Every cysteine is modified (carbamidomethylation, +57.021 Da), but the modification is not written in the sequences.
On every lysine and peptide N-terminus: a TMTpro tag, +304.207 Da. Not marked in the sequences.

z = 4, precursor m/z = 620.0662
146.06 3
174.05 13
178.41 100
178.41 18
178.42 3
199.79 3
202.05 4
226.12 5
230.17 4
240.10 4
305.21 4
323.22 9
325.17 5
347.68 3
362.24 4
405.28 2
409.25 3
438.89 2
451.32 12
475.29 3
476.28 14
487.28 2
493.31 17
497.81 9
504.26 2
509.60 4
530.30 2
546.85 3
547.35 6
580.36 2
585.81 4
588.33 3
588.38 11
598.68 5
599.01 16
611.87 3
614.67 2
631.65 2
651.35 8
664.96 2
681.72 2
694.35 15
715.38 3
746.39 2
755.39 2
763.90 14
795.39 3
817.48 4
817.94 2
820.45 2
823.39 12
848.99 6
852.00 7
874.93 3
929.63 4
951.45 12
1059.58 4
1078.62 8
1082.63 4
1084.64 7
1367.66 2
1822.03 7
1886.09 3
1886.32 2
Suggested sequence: GNW(+31.99)EQPQNQNQTQHK, fairly confident
Calculated monoisotopic mass: 2476.2340 Da | Precursor error: +0.7 ppm | Intensity explained: 30% | Bonds covered: 11 of 14 | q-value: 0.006 | Protein: Ubiquitin-associated protein 2-like (UBAP2L, Q14157) | Species: Homo sapiens
Interpreted peaks: 305.21 [intact tag], 362.24 [b1], 409.25 [y4^2+], 451.32 [y1], 476.28 [b2], 509.60 [y10^3+], 530.30 [y6^2+], 585.81 [y7-NH3^2+], 588.38 [y2], 651.35 [y8^2+], 694.35 [b3], 715.38 [y9^2+], 755.39 [y10-NH3^2+], 763.90 [y10^2+], 795.39 [a4], 817.48 [y4], 823.39 [b4], 951.45 [b5], 1059.58 [y6]

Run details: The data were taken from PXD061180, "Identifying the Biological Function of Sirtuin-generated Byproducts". The analysed material came from Homo sapiens. Sample conditions: strain: HCT116; material: cell lysate; extract: soluble fraction after 48-58 °C heat gradient; multiplexed treatments: water control, O-acetyl-ADP-ribose, ADP-ribose, nicotinamide, NAD, AMP (1 mM each). The sample was digested using trypsin. The peptide ions were fragmented by HCD; the mass spectrometer was Orbitrap Fusion Lumos.